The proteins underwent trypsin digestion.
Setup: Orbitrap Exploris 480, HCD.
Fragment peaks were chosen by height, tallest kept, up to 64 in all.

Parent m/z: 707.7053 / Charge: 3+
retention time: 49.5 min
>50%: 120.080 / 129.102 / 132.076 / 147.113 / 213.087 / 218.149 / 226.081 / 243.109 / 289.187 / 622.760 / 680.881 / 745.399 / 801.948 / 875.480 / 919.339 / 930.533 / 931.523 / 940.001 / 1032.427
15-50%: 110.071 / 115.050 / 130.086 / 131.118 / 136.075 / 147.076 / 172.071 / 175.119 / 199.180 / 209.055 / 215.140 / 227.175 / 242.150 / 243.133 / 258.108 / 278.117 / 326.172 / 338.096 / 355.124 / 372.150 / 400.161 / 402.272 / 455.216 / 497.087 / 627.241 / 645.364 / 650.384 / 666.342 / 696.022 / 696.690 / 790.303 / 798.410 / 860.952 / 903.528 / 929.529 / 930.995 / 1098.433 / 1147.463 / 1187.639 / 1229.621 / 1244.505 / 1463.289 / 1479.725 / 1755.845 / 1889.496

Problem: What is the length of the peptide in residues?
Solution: The peptide has 19 residues.

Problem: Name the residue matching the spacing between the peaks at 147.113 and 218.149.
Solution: gap=71.036; residue=alanine (A); residue mass=71.037

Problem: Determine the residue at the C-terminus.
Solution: Lysine [K].

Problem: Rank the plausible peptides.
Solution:
* NQEFIEATREPGVTFLAAK - confident, 99%

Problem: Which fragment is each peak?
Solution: y16^2 at 875.480; immonium F at 120.080; y17^2 at 940.001; b2 at 243.109; y14^2 at 745.399; y15^2 at 801.948; b2-NH3 at 226.081; y2 at 218.149; y1-H2O at 129.102; y13^2 at 680.881; y3 at 289.187; y1 at 147.113; b3 at 372.150; y1-NH3 at 130.086; y4 at 402.272; internal IE at 243.133; y6 at 650.384; y9 at 903.528; b3-NH3 at 355.124; internal IE-CO at 215.140; internal QE at 258.108; y17-H2O^2 at 930.995; y12^2 at 645.364

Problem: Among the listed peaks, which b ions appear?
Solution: b2 and b3.